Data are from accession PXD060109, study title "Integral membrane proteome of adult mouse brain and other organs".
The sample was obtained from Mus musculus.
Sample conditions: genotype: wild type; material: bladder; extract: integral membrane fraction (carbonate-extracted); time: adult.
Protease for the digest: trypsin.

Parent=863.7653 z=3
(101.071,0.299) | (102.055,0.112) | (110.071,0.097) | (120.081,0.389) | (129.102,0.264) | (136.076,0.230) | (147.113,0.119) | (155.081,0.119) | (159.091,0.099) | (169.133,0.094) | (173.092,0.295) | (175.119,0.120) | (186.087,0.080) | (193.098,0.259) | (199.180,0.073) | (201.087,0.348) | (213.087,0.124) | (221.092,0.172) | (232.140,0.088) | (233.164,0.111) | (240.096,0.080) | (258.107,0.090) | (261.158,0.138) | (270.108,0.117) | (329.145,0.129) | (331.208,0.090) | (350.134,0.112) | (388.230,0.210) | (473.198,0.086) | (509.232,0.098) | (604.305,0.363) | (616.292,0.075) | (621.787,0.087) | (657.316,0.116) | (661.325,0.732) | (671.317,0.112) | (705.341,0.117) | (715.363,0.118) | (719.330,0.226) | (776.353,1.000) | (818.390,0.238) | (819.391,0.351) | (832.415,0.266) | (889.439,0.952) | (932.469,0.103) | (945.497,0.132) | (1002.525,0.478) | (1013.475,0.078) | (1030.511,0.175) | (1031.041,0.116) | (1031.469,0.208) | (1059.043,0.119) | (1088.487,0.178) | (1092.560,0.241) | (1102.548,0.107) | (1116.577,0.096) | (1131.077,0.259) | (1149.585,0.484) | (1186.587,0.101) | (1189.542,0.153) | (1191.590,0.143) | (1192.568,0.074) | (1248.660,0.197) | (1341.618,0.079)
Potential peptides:
1) AEQGSGPVSGEKDVVFLIDGSE[+57.0215]GVR	45%
2) AEQGSGPVSGEKDVVFLID[+57.0215]GSEGVR	10%
3) anything else	45%
The peaks do not settle the modification site.
Observed mass: 2588.274 Da
Matched peaks for the leading candidate:
* 175.119 = y(1)
* 331.208 = y(3)
* 604.305 = y(5)
* 661.325 = y(6)
* 776.353 = y(7)
* 889.439 = y(8)
* 1002.525 = y(9)
* 1149.585 = y(10)
* 1248.660 = y(11)
* 932.469 = y(17) 2+
* 1059.043 = y(20) 2+
* 1102.548 = y(21) 2+
* 1131.077 = y(22) 2+
* 201.087 = b(2)
* 329.145 = b(3)
* 473.198 = b(5)
* 621.787 = b(13) 2+
* 1341.618 = b(14)
* 671.317 = b(14) 2+
* 1186.587 = y(23)-NH3 2+
* 173.092 = a(2)
* 155.081 = int GP
* 186.087 = int QG
* 233.164 = int FL-CO
* 240.096 = int EQ-H2O
* 258.107 = int EQ
* 261.158 = int FL
* 101.071 = imm Q
* 102.055 = imm E
* 120.081 = imm F